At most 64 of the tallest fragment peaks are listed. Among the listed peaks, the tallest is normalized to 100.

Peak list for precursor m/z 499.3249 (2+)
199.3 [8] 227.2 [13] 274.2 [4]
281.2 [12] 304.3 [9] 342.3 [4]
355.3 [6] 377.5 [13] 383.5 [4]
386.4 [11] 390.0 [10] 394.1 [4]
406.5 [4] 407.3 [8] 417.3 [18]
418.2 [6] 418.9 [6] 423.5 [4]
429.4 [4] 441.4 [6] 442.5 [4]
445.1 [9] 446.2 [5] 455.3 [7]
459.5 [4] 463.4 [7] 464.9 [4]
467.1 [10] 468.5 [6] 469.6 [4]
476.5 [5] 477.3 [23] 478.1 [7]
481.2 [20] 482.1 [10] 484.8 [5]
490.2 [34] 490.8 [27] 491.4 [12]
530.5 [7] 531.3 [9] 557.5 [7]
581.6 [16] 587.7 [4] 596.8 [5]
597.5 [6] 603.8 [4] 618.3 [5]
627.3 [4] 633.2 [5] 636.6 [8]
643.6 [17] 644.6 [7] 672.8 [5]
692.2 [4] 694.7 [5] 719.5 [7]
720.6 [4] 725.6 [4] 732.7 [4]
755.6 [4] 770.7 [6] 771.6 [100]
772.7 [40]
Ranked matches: {"LLQLLIER": "99%"}
Theoretical neutral mass: 996.6332 Da | Bond coverage: 5 of 7
Assignments: 199.3 a2 | 227.2 b2 | 304.3 y2 | 355.3 b3 | 377.5 y6-H2O²⁺ | 386.4 y6²⁺ | 417.3 y3 | 418.2 y3 isotope | 468.5 b4 | 490.2 parent-H2O²⁺ | 530.5 y4 | 581.6 b5 | 643.6 y5 | 644.6 y5 isotope | 694.7 b6 | 771.6 y6 | 772.7 y6 isotope

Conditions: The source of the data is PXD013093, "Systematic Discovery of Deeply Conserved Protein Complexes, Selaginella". Taxonomy: Selaginella moellendorffii. The sample: run type: fraction series; material: green tissue; extract: native protein extract, size exclusion chromatography; fraction: SEC fraction 06. The proteins were cleaved with trypsin. Spectrometer: Orbitrap Fusion Lumos. Fragment tolerance: 0.5 m/z.